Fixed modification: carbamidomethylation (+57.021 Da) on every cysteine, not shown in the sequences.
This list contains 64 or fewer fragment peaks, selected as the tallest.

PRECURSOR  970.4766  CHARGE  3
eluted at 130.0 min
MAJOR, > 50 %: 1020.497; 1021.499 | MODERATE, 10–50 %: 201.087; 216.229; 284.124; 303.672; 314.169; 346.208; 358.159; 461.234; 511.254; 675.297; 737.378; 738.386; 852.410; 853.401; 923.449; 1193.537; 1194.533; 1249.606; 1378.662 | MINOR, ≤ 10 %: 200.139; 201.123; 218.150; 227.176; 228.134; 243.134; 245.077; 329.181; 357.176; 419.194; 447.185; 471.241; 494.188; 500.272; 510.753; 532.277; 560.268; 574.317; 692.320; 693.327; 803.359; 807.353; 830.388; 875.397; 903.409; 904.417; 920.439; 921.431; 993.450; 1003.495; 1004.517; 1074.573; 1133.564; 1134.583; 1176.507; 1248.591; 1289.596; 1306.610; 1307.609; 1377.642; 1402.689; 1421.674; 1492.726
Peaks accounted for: 200.14 is y2-H2O, 201.09 is b2, 201.12 is y2-NH3, 218.15 is y2, 227.18 is internal IL, 243.13 is internal EI, 245.08 is internal ED, 284.12 is internal PAD, 314.17 is b3, 329.18 is y3-NH3, 346.21 is y3, 357.18 is internal LDQ, 358.16 is internal IED, 447.19 is internal PADY, 461.23 is y4, 471.24 is internal LIED, 494.19 is internal YTND, 510.75 is y9^2+, 511.25 is y9^2+ M+1, 560.27 is b5-H2O, 574.32 is y5, 675.30 is b6-NH3, 692.32 is b6, 737.38 is y6, 807.35 is b7, 852.41 is y7, 903.41 is b8-NH3, 920.44 is b8, 923.45 is y8, 1020.50 is y9, 1021.50 is y9 M+1, 1133.56 is y10, 1176.51 is b11-NH3, 1193.54 is b11, 1194.53 is b11 M+1, 1248.59 is y11, 1289.60 is b12-NH3, 1306.61 is b12, 1377.64 is y12, 1402.69 is b13-NH3
Putative IDs: {"AEIYTNDLGTDILIEDIPADYLDQAK": "very likely"}
Modifications: none | Elemental formula: C129H201N29O47 | Matched intensity: 75% | Bonds covered: 18 of 25 | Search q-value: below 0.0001 | Protein match: Elongation factor G (fusA, Q8DVV4) | Protein's organism: Streptococcus mutans

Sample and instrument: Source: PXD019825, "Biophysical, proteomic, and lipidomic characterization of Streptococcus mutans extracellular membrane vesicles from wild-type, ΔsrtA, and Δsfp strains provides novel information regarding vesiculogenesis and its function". The sample comes from Streptococcus mutans serotype C. Experimental condition: material: cytoplasmic membrane; medium: Terleckyj defined medium; genotype: wild type. Proteins were digested with trypsin. Data were collected on Q Exactive HF.